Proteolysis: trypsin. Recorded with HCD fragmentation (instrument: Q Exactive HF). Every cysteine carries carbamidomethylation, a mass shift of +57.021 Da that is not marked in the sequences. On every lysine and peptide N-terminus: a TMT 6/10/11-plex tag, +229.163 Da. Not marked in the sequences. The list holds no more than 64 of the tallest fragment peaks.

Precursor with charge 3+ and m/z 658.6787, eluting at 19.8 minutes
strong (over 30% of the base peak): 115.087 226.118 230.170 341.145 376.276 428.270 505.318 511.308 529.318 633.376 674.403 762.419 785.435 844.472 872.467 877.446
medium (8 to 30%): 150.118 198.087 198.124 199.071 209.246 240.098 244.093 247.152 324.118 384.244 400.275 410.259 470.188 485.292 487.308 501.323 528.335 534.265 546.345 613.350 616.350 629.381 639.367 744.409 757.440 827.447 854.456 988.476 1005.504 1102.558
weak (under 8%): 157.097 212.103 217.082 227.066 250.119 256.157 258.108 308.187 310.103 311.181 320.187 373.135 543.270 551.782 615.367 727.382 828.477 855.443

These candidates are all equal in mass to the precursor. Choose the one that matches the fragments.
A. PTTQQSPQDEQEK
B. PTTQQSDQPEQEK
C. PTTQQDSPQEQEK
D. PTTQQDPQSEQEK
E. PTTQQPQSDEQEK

The answer is A. Matched b and y ions stand at 12 for A, 10 for B, 7 for C, 7 for D and 8 for E.

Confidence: very high, 99%
Peak identities:
m/z 376.28: y_1
m/z 505.32: y_2
m/z 633.38: y_3
m/z 762.42: y_4
m/z 877.45: y_5
m/z 1005.50: y_6
m/z 1102.56: y_7
m/z 551.78: y_7 2+
m/z 428.27: b_2
m/z 529.32: b_3
m/z 785.44: b_5
m/z 872.47: b_6
m/z 487.31: y_2-H2O
m/z 615.37: y_3-H2O
m/z 616.35: y_3-NH3
m/z 308.19: y_3-H2O 2+
m/z 744.41: y_4-H2O
m/z 988.48: y_6-NH3
m/z 543.27: y_7-NH3 2+
m/z 410.26: b_2-H2O
m/z 511.31: b_3-H2O
m/z 639.37: b_4-H2O
m/z 854.46: b_6-H2O
m/z 855.44: b_6-NH3
m/z 400.28: a_2
m/z 501.32: a_3
m/z 757.44: a_5
m/z 844.47: a_6
m/z 198.12: PQ-CO internal
m/z 226.12: PQ internal
m/z 240.10: EQ-H2O internal
m/z 244.09: QD internal
m/z 258.11: EQ internal
m/z 341.15: PQD internal
m/z 373.14: QDE internal
m/z 470.19: PQDE internal
m/z 230.17: whole tag